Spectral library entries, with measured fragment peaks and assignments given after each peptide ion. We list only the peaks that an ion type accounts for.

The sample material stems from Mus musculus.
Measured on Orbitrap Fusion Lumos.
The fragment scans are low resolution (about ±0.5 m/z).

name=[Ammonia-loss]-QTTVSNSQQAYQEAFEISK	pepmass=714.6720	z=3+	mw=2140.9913
129.1|465 <y1-H2O>,136.1|1000 <imm. Y>,147.1|419 <y1>,
185.1|273 <a2>,195.1|259 <b2-H2O>,216.1|278 <y2-H2O>,
234.2|725 <y2>,296.1|517 <b3-H2O>,312.1|297 <y5²⁺>,
314.2|256 <b3>,347.3|273 <y3>,413.2|492 <b4>,
476.2|339 <y4>,623.3|318 <y5>,694.4|476 <y6>,
823.4|416 <y7>,934.5|312 <y8-NH3>,951.5|400 <y8>,
1114.6|278 <y9>,1115.5|236 <y9 M+1>,1185.6|306 <y10>
P(correct): 99%